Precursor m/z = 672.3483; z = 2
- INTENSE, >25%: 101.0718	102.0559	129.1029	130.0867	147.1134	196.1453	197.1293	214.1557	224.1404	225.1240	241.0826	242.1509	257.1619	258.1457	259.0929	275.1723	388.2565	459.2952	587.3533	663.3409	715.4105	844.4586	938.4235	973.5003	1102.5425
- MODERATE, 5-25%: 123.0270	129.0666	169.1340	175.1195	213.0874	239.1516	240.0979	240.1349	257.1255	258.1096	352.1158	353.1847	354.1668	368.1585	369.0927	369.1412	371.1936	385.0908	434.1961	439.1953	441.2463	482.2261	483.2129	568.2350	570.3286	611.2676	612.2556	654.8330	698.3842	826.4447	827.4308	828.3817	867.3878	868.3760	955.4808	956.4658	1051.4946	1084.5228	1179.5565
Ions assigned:
ion	m/z
y1	147.1134
y2	275.1723
y3	388.2565
y4	459.2952
y5	587.3533
y6	715.4105
y7	844.4586
y8	973.5003
y9	1102.5425
b2	242.1509
b3	371.1936
y1-H2O	129.1029
y1-NH3	130.0867
y2-H2O	257.1619
y2-NH3	258.1457
y5-NH3	570.3286
y6-NH3	698.3842
y7-H2O	826.4447
y7-NH3	827.4308
y8-H2O	955.4808
y8-NH3	956.4658
y9-H2O	1084.5228
b2-H2O	224.1404
b2-NH3	225.1240
b3-H2O	353.1847
b3-NH3	354.1668
b4-H2O	482.2261
b4-NH3	483.2129
b5-H2O	611.2676
b5-NH3	612.2556
b7-H2O	867.3878
b7-NH3	868.3760
b8-H2O	938.4235
a1	101.0718
a2	214.1557
p-H2O^2+	663.3409
int(EQ-H2O)	240.0979
int(EE-H2O)	241.0826
int(QQ)	257.1255
int(EQ)	258.1096
int(EE)	259.0929
int(QQAL)	441.2463
E immonium	102.0559
Best match: QLEEEQQALQK (90%)
Modifications: none
Formula: C56H94N16O22
Theoretical neutral mass: 1342.6729 Da
Matched intensity: 78%
Bonds covered: 9 of 10
Observed mass: 1342.682 Da
Residues the ladder does not order: Q1-L2

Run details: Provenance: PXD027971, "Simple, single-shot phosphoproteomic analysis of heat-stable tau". Species listed for the study: Macaca mulatta and Rattus norvegicus. Experimental condition: material: dorsolateral prefrontal cortex; time: 25.3 years of age; age group: aged; extract: heat-stable fraction, total lysate (unenriched). Digestion enzyme: trypsin. Which instrument? Q Exactive.